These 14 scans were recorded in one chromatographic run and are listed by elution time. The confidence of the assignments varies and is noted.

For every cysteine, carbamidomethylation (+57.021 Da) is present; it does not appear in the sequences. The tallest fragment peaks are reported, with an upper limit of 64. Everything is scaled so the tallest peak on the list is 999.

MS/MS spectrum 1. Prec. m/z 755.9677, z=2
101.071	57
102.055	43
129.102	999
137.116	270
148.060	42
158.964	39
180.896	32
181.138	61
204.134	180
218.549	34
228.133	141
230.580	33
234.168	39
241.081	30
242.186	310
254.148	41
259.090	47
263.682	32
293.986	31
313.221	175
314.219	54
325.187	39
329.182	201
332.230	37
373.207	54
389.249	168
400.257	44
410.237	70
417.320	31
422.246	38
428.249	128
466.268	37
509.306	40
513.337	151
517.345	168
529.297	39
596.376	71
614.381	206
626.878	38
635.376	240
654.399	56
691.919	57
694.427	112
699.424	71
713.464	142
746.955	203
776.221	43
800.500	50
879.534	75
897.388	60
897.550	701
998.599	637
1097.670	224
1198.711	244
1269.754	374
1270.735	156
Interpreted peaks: 129.102 is y1-H2O; 204.134 is y2; 242.186 is b2; 313.221 is b3; 314.219 is y3-H2O; 332.230 is y3; 373.207 is int ATVT; 389.249 is y4; 400.257 is int KATV; 509.306 is int PSPVK; 513.337 is b5; 517.345 is y5; 596.376 is b6-H2O; 614.381 is b6; 635.376 is y13++; 654.399 is b13++; 699.424 is y14++; 713.464 is y7; 746.955 is prec-H2O++; 800.500 is y8; 879.534 is y9-H2O; 897.550 is y9; 998.599 is y10; 1097.670 is y11; 1198.711 is y12; 1269.754 is y13
Shortlist:
* LKATVTPSPVKGKGK	0.99

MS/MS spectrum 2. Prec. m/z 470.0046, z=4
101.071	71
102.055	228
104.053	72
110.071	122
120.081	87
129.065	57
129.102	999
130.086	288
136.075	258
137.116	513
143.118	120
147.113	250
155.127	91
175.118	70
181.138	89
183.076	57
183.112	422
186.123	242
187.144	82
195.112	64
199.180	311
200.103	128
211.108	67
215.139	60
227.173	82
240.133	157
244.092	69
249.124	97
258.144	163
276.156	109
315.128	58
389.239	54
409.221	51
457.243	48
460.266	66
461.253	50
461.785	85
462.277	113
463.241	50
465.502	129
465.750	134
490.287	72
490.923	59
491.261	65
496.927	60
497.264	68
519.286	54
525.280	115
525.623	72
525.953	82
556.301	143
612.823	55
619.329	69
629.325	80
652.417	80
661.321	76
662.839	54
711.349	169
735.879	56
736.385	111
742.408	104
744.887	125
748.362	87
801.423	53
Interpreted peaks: 101.071 is imm(Q); 102.055 is imm(E); 129.102 is y1-H2O; 130.086 is y1-NH3; 136.075 is imm(Y); 147.113 is y1; 183.112 is a2; 211.108 is b2; 240.133 is a3; 258.144 is y2-H2O; 276.156 is y2; 389.239 is y3; 463.241 is b12+++; 465.502 is prec-H2O++++; 465.750 is prec-NH3++++; 490.287 is y4; 496.927 is b13+++; 497.264 is b13+++ M+1; 556.301 is y14+++; 612.823 is y10++; 619.329 is y5; 735.879 is b13-H2O++; 744.887 is b13++; 748.362 is y6; 801.423 is b14++
Shortlist:
* [Gln->pyro-Glu]-QVGKEKGKYKEETIEK	0.99

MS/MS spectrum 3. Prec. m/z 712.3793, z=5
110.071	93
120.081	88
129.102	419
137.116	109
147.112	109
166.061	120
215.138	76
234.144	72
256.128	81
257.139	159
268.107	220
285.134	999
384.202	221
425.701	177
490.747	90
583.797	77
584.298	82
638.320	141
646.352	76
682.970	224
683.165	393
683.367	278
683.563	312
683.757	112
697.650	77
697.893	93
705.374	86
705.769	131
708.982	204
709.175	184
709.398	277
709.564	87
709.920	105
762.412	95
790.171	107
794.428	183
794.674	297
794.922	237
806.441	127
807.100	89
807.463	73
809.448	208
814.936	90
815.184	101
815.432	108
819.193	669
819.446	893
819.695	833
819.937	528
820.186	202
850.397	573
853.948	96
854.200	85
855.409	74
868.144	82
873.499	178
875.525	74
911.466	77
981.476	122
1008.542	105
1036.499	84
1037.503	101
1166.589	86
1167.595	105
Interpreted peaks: 110.071 is imm(H); 120.081 is imm(F); 129.102 is y1-H2O; 147.112 is y1; 234.144 is y2; 257.139 is a2; 285.134 is b2; 384.202 is b3; 806.441 is y23+++; 809.448 is y15++; 868.144 is y25+++; 873.499 is y16++; 1008.542 is y9
Shortlist:
* FHVEEEGKGKDASGNKVKAEPAKIEAFRASLSK	0.90

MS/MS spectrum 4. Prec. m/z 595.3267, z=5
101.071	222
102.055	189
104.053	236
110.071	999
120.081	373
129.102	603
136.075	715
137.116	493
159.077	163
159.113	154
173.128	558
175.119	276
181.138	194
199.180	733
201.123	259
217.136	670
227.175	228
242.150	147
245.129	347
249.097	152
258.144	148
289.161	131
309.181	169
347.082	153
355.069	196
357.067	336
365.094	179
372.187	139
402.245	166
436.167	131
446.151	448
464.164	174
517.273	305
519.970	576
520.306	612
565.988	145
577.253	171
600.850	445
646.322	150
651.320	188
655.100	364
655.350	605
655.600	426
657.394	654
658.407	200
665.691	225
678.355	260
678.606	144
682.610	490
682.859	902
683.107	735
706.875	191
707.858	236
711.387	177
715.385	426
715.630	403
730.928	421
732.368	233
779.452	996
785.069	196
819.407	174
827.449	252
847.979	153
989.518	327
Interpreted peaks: 101.071 is imm(Q); 102.055 is imm(E); 110.071 is imm(H); 120.081 is imm(F); 136.075 is imm(Y); 175.119 is y1; 199.180 is a2; 227.175 is b2; 519.970 is y12+++; 520.306 is y12+++ M+1; 600.850 is y9++; 657.394 is y10++; 665.691 is y16+++; 707.858 is b12++; 730.928 is y11++; 779.452 is y12++; 827.449 is y20+++; 847.979 is y13++; 989.518 is y16-NH3++
Shortlist:
* ILQHKDELNADHPFIYIIRHNKTR selected as M+1	0.90

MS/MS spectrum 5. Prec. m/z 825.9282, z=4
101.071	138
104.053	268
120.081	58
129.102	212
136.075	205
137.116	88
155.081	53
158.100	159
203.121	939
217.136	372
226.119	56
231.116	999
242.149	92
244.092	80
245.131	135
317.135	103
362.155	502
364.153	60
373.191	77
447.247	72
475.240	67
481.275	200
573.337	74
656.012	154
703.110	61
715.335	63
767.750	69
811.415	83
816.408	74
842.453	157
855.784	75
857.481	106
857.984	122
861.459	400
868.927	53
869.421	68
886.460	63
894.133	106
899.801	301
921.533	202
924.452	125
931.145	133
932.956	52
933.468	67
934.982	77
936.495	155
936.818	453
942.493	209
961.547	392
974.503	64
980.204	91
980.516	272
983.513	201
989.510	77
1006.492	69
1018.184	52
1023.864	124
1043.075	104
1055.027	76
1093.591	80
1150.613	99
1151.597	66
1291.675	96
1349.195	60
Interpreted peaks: 101.071 is imm(Q); 104.053 is imm(M); 129.102 is y1-H2O; 136.075 is imm(Y); 155.081 is int GP; 203.121 is a2; 217.136 is int MI-CO; 226.119 is int PQ; 231.116 is b2; 242.149 is int IQ; 244.092 is int QD; 245.131 is int MI; 362.155 is b3; 373.191 is int MIQ; 447.247 is a4; 475.240 is b4; 481.275 is y8++; 573.337 is y5; 842.453 is y23+++; 857.481 is y15++; 857.984 is y15++ M+1; 861.459 is y24+++; 899.801 is y25+++; 921.533 is y16++; 942.493 is y26+++; 961.547 is y8; 1023.864 is y28+++; 1043.075 is y19++; 1093.591 is y20++; 1150.613 is y21++; 1291.675 is y24++; 1349.195 is y25++
Shortlist:
* MVMIQDGPQNTGADKPLRITGDPYKVQQAK selected as M+1	0.90

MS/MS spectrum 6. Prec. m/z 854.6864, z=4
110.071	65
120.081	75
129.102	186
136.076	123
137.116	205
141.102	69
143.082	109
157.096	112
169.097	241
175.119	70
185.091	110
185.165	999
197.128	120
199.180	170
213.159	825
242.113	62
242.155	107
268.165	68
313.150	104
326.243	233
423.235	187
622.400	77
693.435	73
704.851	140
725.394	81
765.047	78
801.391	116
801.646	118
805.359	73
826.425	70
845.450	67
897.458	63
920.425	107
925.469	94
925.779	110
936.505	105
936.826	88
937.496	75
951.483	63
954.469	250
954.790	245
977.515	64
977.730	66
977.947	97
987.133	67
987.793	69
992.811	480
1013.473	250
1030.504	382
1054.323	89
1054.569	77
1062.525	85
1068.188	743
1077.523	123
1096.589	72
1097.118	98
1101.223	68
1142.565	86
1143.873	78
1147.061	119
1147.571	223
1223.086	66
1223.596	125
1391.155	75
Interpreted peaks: 120.081 is imm(F); 136.076 is imm(Y); 175.119 is y1; 185.165 is a2; 213.159 is b2; 326.243 is b3; 423.235 is y3; 704.851 is y11++; 920.425 is y15++; 925.469 is y23+++; 937.496 is b17-H2O++; 954.469 is y24+++; 992.811 is y25+++; 1013.473 is y17++; 1030.504 is y26+++; 1068.188 is y27+++; 1077.523 is y18++; 1101.223 is y28+++; 1223.086 is y20++; 1223.596 is y20++ M+1
Shortlist:
* IVLLDSSLEYKKGESQTDIEITREEDFTR selected as M+1	0.90

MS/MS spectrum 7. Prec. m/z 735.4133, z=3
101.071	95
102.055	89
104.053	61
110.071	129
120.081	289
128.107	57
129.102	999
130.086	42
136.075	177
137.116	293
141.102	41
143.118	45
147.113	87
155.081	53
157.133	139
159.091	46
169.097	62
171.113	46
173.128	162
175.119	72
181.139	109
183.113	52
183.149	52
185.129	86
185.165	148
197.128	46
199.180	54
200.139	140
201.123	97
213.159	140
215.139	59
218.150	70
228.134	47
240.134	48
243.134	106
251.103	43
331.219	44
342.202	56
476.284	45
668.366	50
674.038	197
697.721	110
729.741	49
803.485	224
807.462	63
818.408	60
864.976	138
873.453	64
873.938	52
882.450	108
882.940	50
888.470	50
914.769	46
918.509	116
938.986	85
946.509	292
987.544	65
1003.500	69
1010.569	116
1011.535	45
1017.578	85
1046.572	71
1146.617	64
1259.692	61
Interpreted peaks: 101.071 is imm(Q); 102.055 is imm(E); 129.102 is y1-H2O; 130.086 is y1-NH3; 136.075 is imm(Y); 147.113 is y1; 157.133 is a2; 185.129 is b2; 200.139 is y2-H2O; 201.123 is y2-NH3; 218.150 is y2; 476.284 is b4; 674.038 is y17+++; 697.721 is y18+++; 729.741 is prec-NH3+++; 807.462 is y14++; 864.976 is y15++; 946.509 is y16++; 1259.692 is y11
Shortlist:
* LAKYN[Deamidated]QLLRIEEELGSKAK	0.85
* LAKYNQ[Deamidated]LLRIEEELGSKAK	0.05

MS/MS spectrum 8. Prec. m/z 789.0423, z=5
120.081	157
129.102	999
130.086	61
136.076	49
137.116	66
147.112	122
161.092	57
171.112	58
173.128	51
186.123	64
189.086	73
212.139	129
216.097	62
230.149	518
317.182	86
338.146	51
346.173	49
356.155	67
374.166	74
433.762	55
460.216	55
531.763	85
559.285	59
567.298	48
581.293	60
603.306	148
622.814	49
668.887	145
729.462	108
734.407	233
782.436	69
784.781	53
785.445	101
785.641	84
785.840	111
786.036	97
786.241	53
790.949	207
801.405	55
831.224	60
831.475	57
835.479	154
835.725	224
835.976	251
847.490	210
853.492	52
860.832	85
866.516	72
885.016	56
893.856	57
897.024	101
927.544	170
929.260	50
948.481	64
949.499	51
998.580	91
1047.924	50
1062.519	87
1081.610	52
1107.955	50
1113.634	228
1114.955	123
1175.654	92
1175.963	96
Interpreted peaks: 120.081 is imm(F); 129.102 is y1-H2O; 130.086 is y1-NH3; 147.112 is y1; 161.092 is int ST-CO; 171.112 is int GL; 186.123 is int GK; 189.086 is int ST; 212.139 is b2-H2O; 216.097 is int TGG; 230.149 is b2; 317.182 is b3; 346.173 is int PTF; 433.762 is y8++; 460.216 is int PTFN; 531.763 is b11++; 559.285 is int PTFNV; 581.293 is b12++; 603.306 is b7; 622.814 is b13-H2O++; 668.887 is y13++; 729.462 is y7; 734.407 is y14++; 782.436 is y15-NH3++; 785.445 is prec-H2O^5; 785.641 is prec-NH3^5; 785.840 is prec-NH3^5 M+1; 786.036 is prec-NH3^5 M+2; 786.241 is prec-NH3^5 M+3; 790.949 is y15++; 801.405 is b9; 847.490 is y16++; 860.832 is y24+++; 866.516 is y8; 893.856 is y25+++; 897.024 is y17++; 927.544 is y26+++; 948.481 is b10; 998.580 is y28+++; 1062.519 is b11; 1113.634 is y31+++
Shortlist:
* TKSTGGAPTFNVTVTKTDKTLVLLMGKEGVHGGLINKK	0.90

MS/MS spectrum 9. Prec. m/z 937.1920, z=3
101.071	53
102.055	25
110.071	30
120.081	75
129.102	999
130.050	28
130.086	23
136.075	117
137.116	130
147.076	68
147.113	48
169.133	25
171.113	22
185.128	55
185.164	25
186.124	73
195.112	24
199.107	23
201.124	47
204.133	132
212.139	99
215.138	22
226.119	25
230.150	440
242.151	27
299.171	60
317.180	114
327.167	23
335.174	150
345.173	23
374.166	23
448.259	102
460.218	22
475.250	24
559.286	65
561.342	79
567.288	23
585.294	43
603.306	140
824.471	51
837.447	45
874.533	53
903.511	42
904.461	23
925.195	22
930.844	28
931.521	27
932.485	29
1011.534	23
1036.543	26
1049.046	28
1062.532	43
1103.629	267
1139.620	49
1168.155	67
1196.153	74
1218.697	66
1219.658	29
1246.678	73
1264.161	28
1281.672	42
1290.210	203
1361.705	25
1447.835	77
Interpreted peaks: 120.081 is imm(F); 129.102 is y1-H2O; 130.086 is y1-NH3; 147.113 is y1; 171.113 is int PT-CO; 186.124 is y2-H2O; 199.107 is int PT; 201.124 is int VT; 204.133 is y2; 212.139 is b2-H2O; 215.138 is int TL; 226.119 is int GAP; 230.150 is b2; 299.171 is b3-H2O; 317.180 is b3; 327.167 is int GAPT; 335.174 is y3; 448.259 is y4; 460.218 is int PTFN; 475.250 is b5; 559.286 is int PTFNV; 561.342 is y5; 585.294 is b7-H2O; 603.306 is b7; 837.447 is b17-H2O++; 874.533 is y8; 930.844 is prec-H2O+++; 1062.532 is b11; 1103.629 is y20++; 1196.153 is y23++; 1218.697 is y11; 1246.678 is y24++; 1281.672 is y25-NH3++; 1290.210 is y25++; 1361.705 is b14; 1447.835 is y13
Shortlist:
* TKSTGGAPTFNVTVTKTDKTLVLLMGK selected as M+1	0.90

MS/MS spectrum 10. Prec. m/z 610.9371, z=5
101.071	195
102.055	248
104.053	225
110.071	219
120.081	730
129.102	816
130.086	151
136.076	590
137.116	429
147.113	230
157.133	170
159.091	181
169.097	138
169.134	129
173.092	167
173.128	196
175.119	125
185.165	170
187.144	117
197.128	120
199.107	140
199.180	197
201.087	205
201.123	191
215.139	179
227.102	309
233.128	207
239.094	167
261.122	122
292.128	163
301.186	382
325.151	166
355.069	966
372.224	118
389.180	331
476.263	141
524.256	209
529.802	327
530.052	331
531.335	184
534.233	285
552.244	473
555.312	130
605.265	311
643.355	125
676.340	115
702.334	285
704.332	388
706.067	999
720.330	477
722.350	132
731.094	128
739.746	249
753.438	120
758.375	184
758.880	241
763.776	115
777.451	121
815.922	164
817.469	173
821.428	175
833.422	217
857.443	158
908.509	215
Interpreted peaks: 101.071 is imm(Q); 102.055 is imm(E); 110.071 is imm(H); 129.102 is y1-H2O; 130.086 is y1-NH3; 136.076 is imm(Y); 147.113 is y1; 233.128 is a2; 261.122 is b2; 301.186 is y3; 372.224 is y4; 389.180 is b3; 531.335 is y10++; 534.233 is b4-H2O; 552.244 is b4; 702.334 is b6-H2O; 706.067 is y19+++; 720.330 is b6; 739.746 is y20+++; 753.438 is y14++; 777.451 is y21+++; 817.469 is y15++; 833.422 is b7
Shortlist:
* PYQYPALTPEQKKELSDIAHRIVAPGK selected as M+1	0.90

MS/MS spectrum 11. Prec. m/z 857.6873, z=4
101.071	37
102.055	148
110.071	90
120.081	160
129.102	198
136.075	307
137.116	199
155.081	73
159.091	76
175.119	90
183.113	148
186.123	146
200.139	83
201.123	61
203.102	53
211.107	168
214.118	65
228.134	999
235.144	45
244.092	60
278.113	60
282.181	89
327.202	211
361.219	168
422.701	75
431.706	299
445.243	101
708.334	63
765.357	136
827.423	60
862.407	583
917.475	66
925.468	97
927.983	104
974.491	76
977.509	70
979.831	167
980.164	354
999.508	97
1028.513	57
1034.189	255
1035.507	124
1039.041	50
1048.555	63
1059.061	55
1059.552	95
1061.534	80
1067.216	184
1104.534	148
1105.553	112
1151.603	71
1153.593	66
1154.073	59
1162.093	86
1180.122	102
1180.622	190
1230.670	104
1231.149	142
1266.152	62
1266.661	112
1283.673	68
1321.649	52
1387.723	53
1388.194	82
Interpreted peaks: 102.055 is imm(E); 136.075 is imm(Y); 155.081 is int PG; 175.119 is y1; 186.123 is int GK; 200.139 is a2; 211.107 is b2-NH3; 214.118 is int NV; 228.134 is b2; 244.092 is int NE; 278.113 is int YN; 327.202 is b3; 361.219 is y3; 422.701 is y8-H2O++; 431.706 is y8++; 708.334 is y6; 765.357 is y7; 862.407 is y8; 925.468 is y26+++; 927.983 is y17++; 977.509 is y18++; 979.831 is y27+++; 980.164 is y27+++ M+1; 1034.189 is y28+++; 1059.061 is y19++; 1067.216 is y29+++; 1104.534 is y10; 1151.603 is y21++; 1153.593 is b21-NH3++; 1162.093 is b21++; 1180.122 is y22++; 1180.622 is y22++ M+1; 1230.670 is y23++; 1266.152 is y24++; 1266.661 is y24++ M+1; 1387.723 is y26++
Shortlist:
* INVYYNEATGGKYVPRAVLVDLEPGTMDSVR selected as M+1	0.60
* INVYYN[Deamidated]EATGGKYVPRAVLVDLEPGTMDSVR	0.30

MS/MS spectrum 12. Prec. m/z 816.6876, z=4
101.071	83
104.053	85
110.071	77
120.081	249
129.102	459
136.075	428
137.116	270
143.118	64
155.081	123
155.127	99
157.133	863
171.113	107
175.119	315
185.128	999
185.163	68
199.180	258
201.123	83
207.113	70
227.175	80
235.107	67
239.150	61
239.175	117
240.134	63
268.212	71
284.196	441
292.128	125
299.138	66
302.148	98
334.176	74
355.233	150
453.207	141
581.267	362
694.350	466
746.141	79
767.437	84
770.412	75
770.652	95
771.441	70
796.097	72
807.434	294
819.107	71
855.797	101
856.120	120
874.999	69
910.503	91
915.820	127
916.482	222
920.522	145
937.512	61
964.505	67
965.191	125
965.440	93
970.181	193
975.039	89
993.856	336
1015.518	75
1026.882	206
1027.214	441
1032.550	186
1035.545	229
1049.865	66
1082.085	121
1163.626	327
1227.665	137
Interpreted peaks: 101.071 is imm(Q); 136.075 is imm(Y); 143.118 is int VA-CO; 157.133 is a2; 171.113 is int VA; 175.119 is y1; 185.128 is b2; 199.180 is int IL-CO; 207.113 is int AY-CO; 227.175 is int IL; 235.107 is int AY; 284.196 is b3; 292.128 is int YQ; 334.176 is int VAY; 355.233 is b4; 453.207 is y3; 581.267 is y4; 694.350 is y5; 767.437 is y12++; 770.412 is y25++++; 807.434 is y6; 874.999 is y14++; 915.820 is y22+++; 920.522 is y7; 937.512 is b8; 970.181 is y23+++; 975.039 is y16++; 993.856 is y24+++; 1026.882 is y25+++; 1027.214 is y25+++ M+1; 1032.550 is y17++; 1035.545 is y8; 1082.085 is y18++; 1227.665 is y20++
Shortlist:
* ALVAYYQKYVDEASKKEIKDILIQYDR selected as M+1	0.90

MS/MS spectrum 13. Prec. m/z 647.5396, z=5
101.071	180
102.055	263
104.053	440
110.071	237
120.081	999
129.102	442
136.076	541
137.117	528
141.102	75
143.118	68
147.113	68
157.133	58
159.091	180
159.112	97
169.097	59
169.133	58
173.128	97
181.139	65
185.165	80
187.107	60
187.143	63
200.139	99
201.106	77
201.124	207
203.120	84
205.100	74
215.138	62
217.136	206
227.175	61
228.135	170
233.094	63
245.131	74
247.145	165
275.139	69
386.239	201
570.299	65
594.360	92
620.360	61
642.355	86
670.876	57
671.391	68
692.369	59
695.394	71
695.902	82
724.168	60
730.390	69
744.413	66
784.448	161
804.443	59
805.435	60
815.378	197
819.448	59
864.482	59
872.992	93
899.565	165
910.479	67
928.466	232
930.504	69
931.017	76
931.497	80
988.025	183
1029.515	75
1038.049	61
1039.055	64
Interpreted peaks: 101.071 is imm(Q); 102.055 is imm(E); 104.053 is imm(M); 110.071 is imm(H); 129.102 is y1-H2O; 147.113 is y1; 200.139 is y2-H2O; 201.124 is y2-NH3; 217.136 is a2; 228.135 is int GGI; 245.131 is b2; 386.239 is y4; 570.299 is b5; 692.369 is y19+++; 695.394 is y12++; 695.902 is y12++ M+1; 815.378 is b8; 864.482 is y16-NH3++; 872.992 is y16++; 928.466 is b9; 930.504 is y17++; 1029.515 is b29+++; 1038.049 is y19++
Shortlist:
* MLLDPMGGIVMTNDGNAILREIQVQHPAAK selected as M+1	0.90

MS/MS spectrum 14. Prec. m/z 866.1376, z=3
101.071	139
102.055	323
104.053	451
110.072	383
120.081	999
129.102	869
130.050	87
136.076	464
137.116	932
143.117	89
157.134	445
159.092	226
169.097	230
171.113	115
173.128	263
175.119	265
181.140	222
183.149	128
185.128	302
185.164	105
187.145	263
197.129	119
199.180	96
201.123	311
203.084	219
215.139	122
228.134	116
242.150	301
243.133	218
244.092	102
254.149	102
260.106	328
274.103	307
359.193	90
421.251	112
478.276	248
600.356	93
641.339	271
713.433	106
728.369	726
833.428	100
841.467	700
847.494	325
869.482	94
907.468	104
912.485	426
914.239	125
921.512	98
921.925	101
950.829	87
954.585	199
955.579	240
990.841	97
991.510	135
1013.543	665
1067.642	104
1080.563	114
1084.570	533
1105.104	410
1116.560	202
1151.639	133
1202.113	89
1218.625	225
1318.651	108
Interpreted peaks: 101.071 is imm(Q); 104.053 is imm(M); 120.081 is imm(F); 136.076 is imm(Y); 143.117 is int GL-CO; 157.134 is int AL-CO; 171.113 is int GL; 173.128 is int LS-CO; 175.119 is y1; 185.128 is int AL; 201.123 is int LS; 203.084 is b2; 228.134 is int IN; 242.150 is int LQ; 260.106 is b3; 421.251 is y3; 478.276 is y4; 600.356 is b6; 641.339 is y5; 713.433 is b7; 728.369 is y6; 841.467 is y7; 912.485 is y8; 954.585 is b9; 955.579 is b9 M+1; 1013.543 is y9; 1084.570 is y10
Shortlist:
* MAGLKVLQLINDNTATALSYGVFR selected as M+1	0.90

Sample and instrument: Species sampled: Homo sapiens. Conditions of this sample: material: cell lysate; method: SILAC, Q Exactive; silac pair: MCF-10A vs MCF-7. The digestion used trypsin. MS2 fragmentation method: HCD.